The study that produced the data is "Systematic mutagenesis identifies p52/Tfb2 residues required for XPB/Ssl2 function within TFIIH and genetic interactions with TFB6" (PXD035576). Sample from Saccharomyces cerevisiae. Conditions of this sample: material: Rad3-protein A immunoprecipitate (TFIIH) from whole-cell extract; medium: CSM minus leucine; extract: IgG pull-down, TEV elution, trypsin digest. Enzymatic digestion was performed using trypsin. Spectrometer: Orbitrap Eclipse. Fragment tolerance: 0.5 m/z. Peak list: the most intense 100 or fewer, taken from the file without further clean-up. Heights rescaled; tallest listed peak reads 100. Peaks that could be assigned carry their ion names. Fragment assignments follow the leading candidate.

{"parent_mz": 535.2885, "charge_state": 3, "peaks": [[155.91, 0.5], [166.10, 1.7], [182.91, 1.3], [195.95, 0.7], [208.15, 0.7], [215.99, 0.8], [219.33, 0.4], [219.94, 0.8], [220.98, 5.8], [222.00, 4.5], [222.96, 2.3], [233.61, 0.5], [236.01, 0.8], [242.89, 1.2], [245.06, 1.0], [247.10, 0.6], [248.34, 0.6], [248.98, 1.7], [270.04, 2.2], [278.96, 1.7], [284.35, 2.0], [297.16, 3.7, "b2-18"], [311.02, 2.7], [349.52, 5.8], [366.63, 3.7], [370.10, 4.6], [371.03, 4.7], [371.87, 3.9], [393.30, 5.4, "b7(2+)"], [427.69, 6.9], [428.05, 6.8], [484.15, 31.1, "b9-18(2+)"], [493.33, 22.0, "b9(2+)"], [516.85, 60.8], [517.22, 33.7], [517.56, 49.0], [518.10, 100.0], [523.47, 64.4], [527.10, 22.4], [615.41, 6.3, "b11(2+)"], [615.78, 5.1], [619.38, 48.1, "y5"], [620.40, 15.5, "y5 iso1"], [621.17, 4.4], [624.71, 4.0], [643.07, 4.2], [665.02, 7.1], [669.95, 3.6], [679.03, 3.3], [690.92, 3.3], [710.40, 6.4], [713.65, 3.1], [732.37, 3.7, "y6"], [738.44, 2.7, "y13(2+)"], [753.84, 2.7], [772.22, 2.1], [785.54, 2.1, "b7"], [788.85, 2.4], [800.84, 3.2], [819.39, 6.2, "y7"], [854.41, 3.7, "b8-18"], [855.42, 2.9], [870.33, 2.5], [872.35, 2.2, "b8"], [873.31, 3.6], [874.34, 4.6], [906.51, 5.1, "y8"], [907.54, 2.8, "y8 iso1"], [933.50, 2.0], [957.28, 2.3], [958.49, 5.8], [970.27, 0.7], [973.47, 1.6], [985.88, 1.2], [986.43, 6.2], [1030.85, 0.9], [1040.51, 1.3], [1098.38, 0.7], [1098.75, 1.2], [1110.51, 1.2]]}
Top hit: QWVNGLSSLIMDLK
Confidence in the match: good
PTMs: none
Theoretical neutral mass: 1602.8440 Da
Precursor mass error: -0.2 ppm
Protein: Clustered mitochondria protein 1 (CLU1, Q03690)
Position in protein: 1194-1207
Organism: Saccharomyces cerevisiae
Order taken from the database: W2-L6, I10-M11, D12-K14